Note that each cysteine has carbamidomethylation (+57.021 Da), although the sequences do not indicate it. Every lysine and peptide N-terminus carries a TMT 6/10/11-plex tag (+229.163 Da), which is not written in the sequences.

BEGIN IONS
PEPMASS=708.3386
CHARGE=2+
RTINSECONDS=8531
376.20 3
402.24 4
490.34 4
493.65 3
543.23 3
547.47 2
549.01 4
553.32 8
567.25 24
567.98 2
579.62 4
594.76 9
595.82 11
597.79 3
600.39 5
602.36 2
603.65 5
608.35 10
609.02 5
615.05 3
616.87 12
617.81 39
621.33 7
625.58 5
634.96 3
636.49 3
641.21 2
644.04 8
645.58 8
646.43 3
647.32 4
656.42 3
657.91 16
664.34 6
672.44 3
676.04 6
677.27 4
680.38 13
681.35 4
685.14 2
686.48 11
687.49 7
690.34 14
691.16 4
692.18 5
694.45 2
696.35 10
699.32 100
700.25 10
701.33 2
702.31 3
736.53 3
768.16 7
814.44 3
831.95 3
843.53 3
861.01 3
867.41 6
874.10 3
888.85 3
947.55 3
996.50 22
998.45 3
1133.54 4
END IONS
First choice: LTEYMEHTY (98%)
Modifications: only the fixed ones; Formula: C61[13C]4H95N12[15N]O20S; Monoisotopic mass: 1414.6642 Da; Mass error: -1.1 ppm; Explained intensity: 44%; Source protein: Oxysterol-binding protein-related protein 1 (Osbpl1a, Q8K4M9); Position in protein: 580-588; Taxon: Rattus norvegicus; Neutral mass: 1414.663 Da; Stretches of unproven order: L1-Y4
What each peak is: 699.32: precursor-H2O^2; 617.81: b8^2; 567.25: b7^2; 996.50: b6; 680.38: y5; 867.41: b5; 402.24: y3-H2O; 1133.54: b7; 681.35: y5 isotope; 736.53: b4

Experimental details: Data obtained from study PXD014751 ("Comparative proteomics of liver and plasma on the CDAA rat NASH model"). Origin (species): Rattus norvegicus. The sample: strain: Han Wistar (RjHan:WI); time: 12 weeks on diet; diet: CDAA and CSAA animals mixed in one TMT plex. For digestion, trypsin was used. Instrument: Orbitrap Fusion Lumos, CID. Expect fragment mass errors of up to 0.5 m/z.